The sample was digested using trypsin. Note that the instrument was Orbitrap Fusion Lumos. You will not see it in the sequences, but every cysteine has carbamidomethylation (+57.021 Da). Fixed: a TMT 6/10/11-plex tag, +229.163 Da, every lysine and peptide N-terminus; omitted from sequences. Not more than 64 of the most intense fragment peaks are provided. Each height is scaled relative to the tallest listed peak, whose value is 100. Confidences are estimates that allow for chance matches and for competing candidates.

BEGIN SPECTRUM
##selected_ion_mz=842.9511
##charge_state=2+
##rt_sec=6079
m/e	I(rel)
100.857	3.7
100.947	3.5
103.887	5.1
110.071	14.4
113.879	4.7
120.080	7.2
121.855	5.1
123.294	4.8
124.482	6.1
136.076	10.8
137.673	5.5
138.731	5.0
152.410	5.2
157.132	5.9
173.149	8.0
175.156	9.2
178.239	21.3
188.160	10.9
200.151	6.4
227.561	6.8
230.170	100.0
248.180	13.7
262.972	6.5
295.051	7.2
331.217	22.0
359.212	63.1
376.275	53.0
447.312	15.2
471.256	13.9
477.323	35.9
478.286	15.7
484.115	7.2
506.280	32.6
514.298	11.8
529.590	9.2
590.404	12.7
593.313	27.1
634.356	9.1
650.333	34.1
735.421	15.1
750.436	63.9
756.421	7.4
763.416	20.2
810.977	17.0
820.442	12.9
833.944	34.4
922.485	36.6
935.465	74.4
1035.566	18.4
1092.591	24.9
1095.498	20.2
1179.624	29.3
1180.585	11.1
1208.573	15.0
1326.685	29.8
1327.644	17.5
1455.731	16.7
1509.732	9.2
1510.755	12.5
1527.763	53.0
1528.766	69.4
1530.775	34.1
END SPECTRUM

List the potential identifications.
EFSGLGDCLTK
How sure: 0.99
Other candidates: -

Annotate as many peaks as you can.
  376.275 y1
  477.323 y2
  590.404 y3
  750.436 y4
  922.485 y6
  1035.566 y7
  1092.591 y8
  1179.624 y9
  1326.685 y10
  359.212 b1
  506.280 b2
  593.313 b3
  650.333 b4
  763.416 b5
  820.442 b6
  935.465 b7
  1095.498 b8
  1208.573 b9
  331.217 a1
  478.286 a2
  735.421 a5
  1180.585 a9
  833.944 prec-H2O^2
  120.080 immonium F
  230.170 intact tag

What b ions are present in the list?
b1, b2, b3, b4, b5, b6, b7, b8 and b9.